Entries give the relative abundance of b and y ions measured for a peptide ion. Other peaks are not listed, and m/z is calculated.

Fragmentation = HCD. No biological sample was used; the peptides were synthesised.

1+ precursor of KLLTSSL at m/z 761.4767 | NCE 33
355.270 | 1000 b3
456.318 | 590 b4
543.350 | 480 b5
630.382 | 400 b6
306.166 | 330 y3
520.298 | 300 y5
219.134 | 260 y2
242.186 | 240 b2
407.214 | 180 y4
633.382 | 60 y6

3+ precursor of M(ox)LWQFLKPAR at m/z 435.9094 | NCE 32
343.209 | 1000 y3
175.119 | 480 y1
471.304 | 330 y4
731.456 | 310 y6
584.388 | 280 y5
859.515 | 130 y7
523.301 | 120 y8²⁺
366.232 | 110 y6²⁺
430.261 | 100 y7²⁺

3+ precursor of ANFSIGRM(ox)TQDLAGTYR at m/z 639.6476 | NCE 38
186.087 | 1000 b2
567.289 | 720 y5
680.373 | 630 y6
175.119 | 520 y1
496.251 | 450 y4
795.400 | 410 y7
923.458 | 210 y8
792.894 | 180 y14²⁺
1024.506 | 170 y9
692.836 | 150 y12²⁺
866.428 | 120 y15²⁺
749.378 | 110 y13²⁺
338.182 | 90 y2
333.156 | 80 b3
439.230 | 60 y3
790.380 | 30 b15²⁺
871.912 | 30 b16²⁺
893.430 | 30 b8
1171.541 | 30 y10

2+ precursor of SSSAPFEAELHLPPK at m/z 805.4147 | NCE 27
639.348 | 1000 y11²⁺
341.218 | 870 y3
1277.689 | 690 y11
1269.611 | 280 b12
674.867 | 170 y12²⁺
904.525 | 170 y8
244.166 | 140 y2
262.103 | 140 b3
1033.568 | 130 y9
718.383 | 120 y13²⁺
333.140 | 110 b4
1180.636 | 110 y10
175.071 | 80 b2
454.302 | 80 y4
833.488 | 70 y7
1156.527 | 70 b11
591.361 | 50 y5
704.445 | 40 y6
147.113 | 30 y1
1348.726 | 30 y12
1366.664 | 30 b13
430.193 | 20 b5
590.822 | 20 y10²⁺
706.304 | 20 b7
906.384 | 20 b9

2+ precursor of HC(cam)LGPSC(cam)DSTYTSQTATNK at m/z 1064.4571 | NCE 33
298.097 | 1000 b2
362.203 | 300 y3
411.181 | 290 b3
534.288 | 290 y5
468.202 | 260 b4
261.156 | 250 y2
433.241 | 210 y4
749.379 | 210 y7
1278.488 | 210 b11
927.345 | 190 b8
850.427 | 160 y8
1201.570 | 150 y11
662.347 | 110 y6
1013.490 | 70 y9
1115.424 | 60 b10
830.860 | 50 y15²⁺
1379.536 | 50 b12
1717.733 | 50 y16
147.113 | 40 y1
812.318 | 40 b7
859.370 | 40 y16²⁺
652.287 | 30 b6

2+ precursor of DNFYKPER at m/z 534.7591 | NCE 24
401.214 | 1000 y3
477.246 | 890 y7²⁺
692.373 | 660 y5
230.077 | 620 b2
420.224 | 600 y6²⁺
529.309 | 560 y4
377.146 | 520 b3
839.441 | 200 y6
175.119 | 190 y1
540.209 | 140 b4
894.399 | 70 b7
346.690 | 30 y5²⁺
304.162 | 20 y2

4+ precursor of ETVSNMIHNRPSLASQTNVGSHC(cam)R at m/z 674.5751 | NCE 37
616.262 | 1000 y5
715.330 | 240 y6
829.373 | 210 y7
559.241 | 180 y4
960.964 | 150 y17²⁺
231.098 | 140 b2
930.421 | 140 y8
175.119 | 110 y1
335.150 | 110 y2
308.635 | 100 y5²⁺
472.209 | 100 y3
892.434 | 100 y16²⁺
819.407 | 90 b15²⁺
1017.506 | 80 y18²⁺
236.608 | 70 y3²⁺
358.169 | 60 y6²⁺
883.436 | 60 b16²⁺
835.413 | 50 y15²⁺
1145.512 | 50 y10
280.124 | 40 y4²⁺
640.978 | 40 y17³⁺
760.368 | 40 y20³⁺
775.891 | 40 b14²⁺
912.424 | 40 b8
990.981 | 40 b18²⁺
415.190 | 30 y7²⁺
662.281 | 30 b6
757.362 | 30 y14²⁺
1083.026 | 30 y19²⁺
427.212 | 20 b11³⁺
465.714 | 20 y8²⁺
722.353 | 20 y19³⁺
740.372 | 20 b13²⁺
789.378 | 20 y21³⁺
822.401 | 20 y22³⁺
933.960 | 20 b17²⁺
1058.480 | 20 y9
1183.564 | 20 y21²⁺
1216.549 | 20 y11
330.166 | 10 b3
595.292 | 10 y16³⁺
608.778 | 10 y11²⁺
665.320 | 10 y12²⁺
678.673 | 10 y18³⁺
683.830 | 10 b12²⁺
1026.467 | 10 b9
1513.718 | 10 y14